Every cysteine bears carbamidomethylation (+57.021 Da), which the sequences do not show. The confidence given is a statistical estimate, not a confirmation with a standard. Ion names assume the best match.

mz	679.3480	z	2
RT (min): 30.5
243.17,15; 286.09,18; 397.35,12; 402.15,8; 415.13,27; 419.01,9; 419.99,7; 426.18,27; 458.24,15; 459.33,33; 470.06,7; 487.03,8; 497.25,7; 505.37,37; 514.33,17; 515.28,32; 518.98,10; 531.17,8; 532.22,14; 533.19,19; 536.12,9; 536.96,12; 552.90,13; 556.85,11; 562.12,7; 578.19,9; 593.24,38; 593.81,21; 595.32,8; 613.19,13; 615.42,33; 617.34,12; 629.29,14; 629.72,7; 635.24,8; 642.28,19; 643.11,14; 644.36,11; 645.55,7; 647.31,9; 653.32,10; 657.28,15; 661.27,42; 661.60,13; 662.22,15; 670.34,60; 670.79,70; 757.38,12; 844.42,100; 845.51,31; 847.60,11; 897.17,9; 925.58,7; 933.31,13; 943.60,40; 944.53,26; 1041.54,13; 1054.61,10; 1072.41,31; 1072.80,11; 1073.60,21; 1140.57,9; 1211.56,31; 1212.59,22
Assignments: 505.37 y(5) | 642.28 y(6) +H | 757.38 y(7) +D | 844.42 y(8) +S | 943.60 y(9) +V | 1072.41 y(10) +E | 536.96 y(10)++ | 593.24 y(11)++ +L | 286.09 b(3) +TAL | 415.13 b(4) +E | 514.33 b(5) +V | 1041.54 b(10) | 1140.57 b(11) +V | 1211.56 b(12) +A | 925.58 y(9)-H2O | 497.25 b(5)-NH3 | 670.79 precursor-H2O++ | 845.51 y(8) iso1 | 944.53 y(9) iso1 | 1212.59 b(12) iso1
Best hit: TALEVSDHSTVAK
Assignment confidence: very strong, 99%
Next best: none found
PTMs: none
Formula: C57H96N16O22
Monoisotopic mass: 1356.6885 Da
Mass error: -5.2 ppm
Intensity explained: 46%
Cleavages seen: 10 of 12
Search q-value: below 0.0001
Source protein: GOLD domain-containing protein (AB1Y20_020880, A0AB34K0M7)
Protein positions: 111-123

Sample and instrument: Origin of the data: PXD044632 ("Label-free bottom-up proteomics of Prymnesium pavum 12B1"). The biological material was derived from Prymnesium parvum. Sample details: strain: 12B1; material: lyophilized cell pellet; extract: tryptic peptides (urea/SDS lysate). Proteolysis was carried out with trypsin. Mass spectrometer: Orbitrap Fusion. Fragmentation method: CID. Fragment m/z values are accurate only to about 0.5.